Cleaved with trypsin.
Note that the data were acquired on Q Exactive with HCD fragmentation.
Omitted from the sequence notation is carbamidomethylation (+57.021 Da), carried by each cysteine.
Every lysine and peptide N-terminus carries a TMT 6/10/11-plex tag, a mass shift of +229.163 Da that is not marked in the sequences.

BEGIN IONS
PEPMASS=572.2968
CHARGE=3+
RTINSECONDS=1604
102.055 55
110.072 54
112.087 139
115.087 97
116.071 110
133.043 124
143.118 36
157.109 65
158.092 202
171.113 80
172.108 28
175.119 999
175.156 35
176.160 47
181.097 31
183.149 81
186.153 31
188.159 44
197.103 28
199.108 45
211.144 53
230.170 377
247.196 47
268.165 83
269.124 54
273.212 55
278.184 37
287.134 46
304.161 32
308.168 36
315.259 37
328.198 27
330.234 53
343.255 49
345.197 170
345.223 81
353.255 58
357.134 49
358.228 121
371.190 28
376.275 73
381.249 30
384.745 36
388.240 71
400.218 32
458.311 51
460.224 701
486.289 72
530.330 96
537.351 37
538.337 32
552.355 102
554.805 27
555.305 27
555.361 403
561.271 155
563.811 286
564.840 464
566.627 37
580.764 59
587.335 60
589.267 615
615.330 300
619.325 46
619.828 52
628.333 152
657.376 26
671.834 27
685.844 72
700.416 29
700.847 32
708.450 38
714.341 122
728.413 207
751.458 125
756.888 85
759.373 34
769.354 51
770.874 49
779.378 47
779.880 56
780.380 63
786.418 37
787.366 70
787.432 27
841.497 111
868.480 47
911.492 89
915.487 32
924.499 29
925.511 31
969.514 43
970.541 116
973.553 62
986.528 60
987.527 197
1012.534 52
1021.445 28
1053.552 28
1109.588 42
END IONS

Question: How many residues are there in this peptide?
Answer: 13 amino acid residues.

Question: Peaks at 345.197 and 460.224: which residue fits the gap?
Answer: Between the peaks lies a gap of 115.027, matching aspartate (D), for which the residue mass is 115.027.

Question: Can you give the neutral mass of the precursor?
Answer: Evaluating 3 × (m/z − 1.00728) gives 1713.869 Da.

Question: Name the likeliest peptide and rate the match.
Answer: DDEPTCGRPLGIR [almost certain, 99%]

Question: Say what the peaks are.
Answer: {"immonium E": 102.055, "immonium R-NH3": 112.087, "immonium C(cam)": 133.043, "internal LG-CO": 143.118, "y1-H2O": 157.109, "y1-NH3": 158.092, "internal LG": 171.113, "y1": 175.119, "internal PT-H2O": 181.097, "internal PL-CO": 183.149, "internal PT": 199.108, "internal PL": 211.144, "whole tag": 230.170, "internal PLG": 268.165, "y5^2": 278.184, "y3-NH3": 328.198, "b1": 345.197, "y3": 345.223, "internal PLGI": 381.249, "y7^2": 384.745, "y4": 458.311, "b2": 460.224, "y5-NH3": 538.337, "y10-H2O^2": 554.805, "y10-H2O^2 M+1": 555.305, "y5": 555.361, "a3": 561.271, "y10^2": 563.811, "b8^2": 580.764, "b3": 589.267, "y11-H2O^2": 619.325, "y11-H2O^2 M+1": 619.828, "y11^2": 628.333, "b11^2": 714.341, "y7-NH3": 751.458, "a5": 759.373, "b5-H2O": 769.354, "b5": 787.366, "y8-NH3": 911.492, "y9-NH3": 1012.534, "y10-NH3": 1109.588}
Looks chimeric with: QQELLER, charge 2, m/z 572.83; its peaks: y2 304.161, b2 486.289, y4 530.330, b3 615.330, b4 728.413, y6 787.432, b5 841.497, b6 970.541